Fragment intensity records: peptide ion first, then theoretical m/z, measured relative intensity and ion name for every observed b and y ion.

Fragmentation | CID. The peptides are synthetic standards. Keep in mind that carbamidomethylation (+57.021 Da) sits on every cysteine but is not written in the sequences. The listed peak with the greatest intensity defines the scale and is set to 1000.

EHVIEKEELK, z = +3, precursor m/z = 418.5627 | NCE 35
147.11/120 "y1";195.12/20 "y3++";240.13/30 "b4++";259.64/30 "y4++";260.20/780 "y2";267.11/50 "b2";
304.66/20 "b5++";323.69/120 "y5++";366.18/70 "b3";368.70/80 "b6++";388.21/80 "y6++";389.24/90 "y3";
433.22/120 "b7++";444.76/20 "y7++";479.26/200 "b4";494.29/30 "y8++";497.75/1000 "b8++";518.28/260 "y4";
554.29/280 "b9++";562.82/400 "y9++";608.30/220 "b5";646.38/90 "y5";736.40/40 "b6";775.42/120 "y6";
865.44/50 "b7";994.48/20 "b8"

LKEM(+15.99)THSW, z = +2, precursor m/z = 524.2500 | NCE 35
205.10/312 "y1";242.19/281 "b2";292.13/625 "y2";371.23/125 "b3";378.69/125 "b6++";403.66/219 "y6++";
422.21/969 "b7++";429.19/94 "y3";467.71/500 "y7++";619.31/62 "b5";677.27/156 "y5";756.37/625 "b6";
806.31/1000 "y6";843.40/219 "b7"

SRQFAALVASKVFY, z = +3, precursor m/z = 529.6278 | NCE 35
182.08/80 "y1";329.15/80 "y2";331.17/10 "b6++";372.20/20 "b3";387.72/130 "b7++";407.23/50 "y7++";
428.22/60 "y3";437.25/390 "b8++";463.77/90 "y8++";472.77/190 "b9++";499.29/30 "y9++";516.29/90 "b10++";
519.27/40 "b4";556.31/50 "y4";580.33/50 "b11++";590.30/10 "b5";629.87/430 "b12++";643.34/190 "y5";
661.34/40 "b6";672.37/10 "y12++";703.40/1000 "b13++";714.38/230 "y6";774.43/70 "b7";813.45/70 "y7";
873.49/20 "b8"

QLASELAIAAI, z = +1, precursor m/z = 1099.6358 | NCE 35
400.22/10 "b4";529.26/20 "b5";642.35/50 "b6";713.38/200 "b7";826.47/370 "b8";897.50/720 "b9";
968.54/1000 "b10"

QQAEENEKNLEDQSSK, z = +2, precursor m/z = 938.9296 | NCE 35
449.24/556 "y4";564.26/556 "y5";693.30/222 "y6";710.83/111 "y12++";806.39/222 "y7";810.87/333 "y14++";
829.33/222 "b7";865.88/222 "b15++";920.43/1000 "y8";1048.53/333 "y9";1177.57/333 "y10";1313.60/111 "b11";
1420.66/111 "y12";1428.62/222 "b12"

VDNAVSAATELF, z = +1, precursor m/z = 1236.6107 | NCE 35
499.25/20 "b5";586.28/10 "b6";651.33/10 "y6";657.32/20 "b7";728.36/120 "b8";738.37/80 "y7";
829.41/70 "b9";837.44/20 "y8";958.45/380 "b10";1022.52/20 "y10";1071.53/1000 "b11"

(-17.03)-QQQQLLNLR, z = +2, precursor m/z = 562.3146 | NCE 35
175.12/80 "y1";240.10/50 "b2";258.17/20 "y4++";288.20/320 "y2";368.16/150 "b3";378.74/10 "y6++";
402.25/1000 "y3";442.77/210 "y7++";496.22/440 "b4";506.80/30 "y8++";515.33/630 "y4";609.30/910 "b5";
628.41/300 "y5";722.38/850 "b6";756.47/140 "y6";836.43/140 "b7";884.53/20 "y7";949.51/210 "b8"

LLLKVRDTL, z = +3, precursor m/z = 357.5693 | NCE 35
227.18/120 "b2";233.15/10 "y2";340.26/70 "b3";348.18/20 "y3";366.22/20 "y6++";419.78/10 "b7++";
422.77/1000 "y7++";470.30/30 "b8++";479.31/390 "y8++"

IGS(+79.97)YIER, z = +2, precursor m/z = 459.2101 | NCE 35
171.11/250 "b2";175.12/330 "y1";304.16/510 "y2";338.11/1000 "b3";374.16/30 "y5++";402.67/150 "y6++";
417.25/590 "y3";501.17/480 "b4";580.31/550 "y4";614.26/410 "b5";743.30/220 "b6";747.31/290 "y5";
804.33/550 "y6"

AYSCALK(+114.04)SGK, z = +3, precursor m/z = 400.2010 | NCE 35
147.11/10 "y1";204.13/20 "y2";235.11/140 "b2";267.16/50 "y4++";291.17/150 "y3";322.14/50 "b3";
323.70/40 "y5++";359.22/30 "y6++";439.23/40 "y7++";454.72/40 "b7++";482.17/50 "b4";482.75/1000 "y8++";
498.23/10 "b8++";526.75/10 "b9++";533.30/160 "y4";553.21/40 "b5";564.28/120 "y9++";646.39/20 "y5";
666.29/20 "b6";717.43/40 "y6"

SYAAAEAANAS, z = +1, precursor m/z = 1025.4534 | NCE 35
562.25/20 "y6";593.26/20 "b6";633.28/20 "y7";664.29/50 "b7";735.33/110 "b8";849.37/180 "b9";
920.41/1000 "b10";938.42/20 "y10"

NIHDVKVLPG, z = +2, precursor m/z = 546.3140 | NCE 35
173.09/420 "y2";228.13/40 "b2";286.18/100 "y3";354.20/80 "b6++";364.22/10 "y7++";365.19/80 "b3";
385.24/30 "y4";403.73/20 "b7++";432.75/1000 "y8++";460.27/210 "b8++";480.22/100 "b4";489.29/60 "y9++";
508.80/420 "b9++";513.34/130 "y5";579.29/240 "b5";612.41/80 "y6";707.38/130 "b6";727.43/170 "y7";
806.45/110 "b7";864.49/140 "y8";919.54/790 "b8";977.58/20 "y9"

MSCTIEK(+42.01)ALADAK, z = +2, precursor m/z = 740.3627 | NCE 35
218.15/80 "y2";333.18/280 "y3";379.11/30 "b3";404.21/400 "y4";444.25/60 "y8++";480.16/50 "b4";
517.30/340 "y5";551.31/20 "y10++";588.34/380 "y6";593.24/220 "b5";631.79/480 "b11++";667.31/20 "b12++";
674.84/130 "y12++";722.28/320 "b6";758.44/340 "y7";887.48/1000 "y8";892.39/130 "b7";963.43/160 "b8";
1000.57/280 "y9";1076.51/370 "b9";1101.61/250 "y10";1147.55/320 "b10";1261.65/100 "y11";1262.58/240 "b11";
1333.61/130 "b12";1348.68/40 "y12"